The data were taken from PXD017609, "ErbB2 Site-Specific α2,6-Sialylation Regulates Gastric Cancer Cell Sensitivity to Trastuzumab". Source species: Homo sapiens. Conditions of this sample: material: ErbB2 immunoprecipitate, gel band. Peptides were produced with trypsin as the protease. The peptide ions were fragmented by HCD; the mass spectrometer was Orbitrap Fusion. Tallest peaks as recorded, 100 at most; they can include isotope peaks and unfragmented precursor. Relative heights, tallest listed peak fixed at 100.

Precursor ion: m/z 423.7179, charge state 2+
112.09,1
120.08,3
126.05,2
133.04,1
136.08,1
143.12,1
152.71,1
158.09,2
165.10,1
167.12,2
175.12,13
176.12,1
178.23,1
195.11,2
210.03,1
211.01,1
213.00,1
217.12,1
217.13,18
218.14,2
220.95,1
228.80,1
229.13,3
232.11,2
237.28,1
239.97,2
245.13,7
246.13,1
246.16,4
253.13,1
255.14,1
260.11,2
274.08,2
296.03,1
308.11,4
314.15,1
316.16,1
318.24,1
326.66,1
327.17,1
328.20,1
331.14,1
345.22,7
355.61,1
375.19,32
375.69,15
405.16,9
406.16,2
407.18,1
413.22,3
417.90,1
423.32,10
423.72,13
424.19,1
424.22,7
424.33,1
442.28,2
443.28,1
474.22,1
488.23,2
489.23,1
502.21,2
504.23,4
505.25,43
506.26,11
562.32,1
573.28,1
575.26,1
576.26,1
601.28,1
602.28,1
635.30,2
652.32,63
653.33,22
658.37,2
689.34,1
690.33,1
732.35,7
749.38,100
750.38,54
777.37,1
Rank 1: PPFC(cam)VAR
How sure: very high, 99%
Modified residues: carbamidomethylation on C4 | Elemental formula: C38H59N11O9S | Precursor error: -0.6 ppm | Share of listed intensity explained: 91% | Bonds covered: 6 of 6 | Observed mass: 845.421 Da | Cleavage: one end was not made by the enzyme
Matched peaks:
y1 +R 175.12
y2 +A 246.16
y3 +V 345.22
y4 +C(cam) 505.25
y4^2 253.13
y5 +F 652.32
y5^2 326.66
y6 +P 749.38
y6^2 375.19
b2 +PP 195.11
b4 +FC(cam) 502.21
b5 +V 601.28
y1-17 158.09
y2-17 229.13
y3-17 328.20
y4-17 488.23
y5-17 635.30
y6-17 732.35
a2 167.12
a5 573.28
prec^2 423.72
internal PF-28 217.13
internal C(cam)V-28 232.11
internal PF 245.13
internal C(cam)V 260.11
internal FC(cam) 308.11
internal C(cam)VA 331.14
internal PFC(cam) 405.16
internal FC(cam)V 407.18
internal PFC(cam)V 504.23
internal PFC(cam)VA 575.26
Imm-R-17 112.09
Imm-F 120.08
Imm-C(cam) 133.04
y1 13C 176.12
internal PF-28 13C 218.14
internal PF 13C 246.13
y6^2 13C 375.69
internal PFC(cam) 13C 406.16
prec^2 13C 424.22
y4-17 13C 489.23
y4 13C 506.26
b5 13C 602.28
y5 13C 653.33
y6 13C 750.38